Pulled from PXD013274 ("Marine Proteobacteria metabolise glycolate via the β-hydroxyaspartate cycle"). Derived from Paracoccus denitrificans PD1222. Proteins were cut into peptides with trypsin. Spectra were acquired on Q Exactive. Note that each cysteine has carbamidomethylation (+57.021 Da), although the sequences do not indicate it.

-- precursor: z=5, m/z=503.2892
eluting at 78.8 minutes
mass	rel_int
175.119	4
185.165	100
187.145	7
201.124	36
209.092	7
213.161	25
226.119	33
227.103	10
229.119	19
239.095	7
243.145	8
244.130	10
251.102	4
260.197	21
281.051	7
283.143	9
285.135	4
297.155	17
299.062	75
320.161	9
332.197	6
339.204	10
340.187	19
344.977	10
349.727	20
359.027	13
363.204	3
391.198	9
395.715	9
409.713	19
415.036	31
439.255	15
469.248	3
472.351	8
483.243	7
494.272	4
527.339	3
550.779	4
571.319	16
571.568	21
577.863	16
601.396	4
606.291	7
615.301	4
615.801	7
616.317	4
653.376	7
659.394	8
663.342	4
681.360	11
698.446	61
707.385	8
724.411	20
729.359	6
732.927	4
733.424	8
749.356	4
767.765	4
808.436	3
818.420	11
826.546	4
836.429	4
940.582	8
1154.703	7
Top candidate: LVEGGVDKLHFYTLNKPELVLK
Est. probability: 0.99
Alternative assignments: n/a
Mods: none
Calculated monoisotopic mass: 2511.4101 Da
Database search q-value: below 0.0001
Protein: Methylenetetrahydrofolate reductase (Pden_2319, A1B4G6)
Species: Paracoccus denitrificans
Measured neutral mass: 2511.410 Da
Fragment matches: 185.165 (a2+); 213.161 (b2+); 260.197 (y2+); 340.187 (PEL internal); 349.727 (y6++); 439.255 (PELV internal); 472.351 (y4+); 494.272 (DKLH internal); 527.339 (y9++); 577.863 (y10++); 601.396 (y5+); 653.376 (y16+++); 659.394 (y11++); 698.446 (y6+); 724.411 (y19+++); 732.927 (y12++); 826.546 (y7+); 940.582 (y8+); 1154.703 (y10+)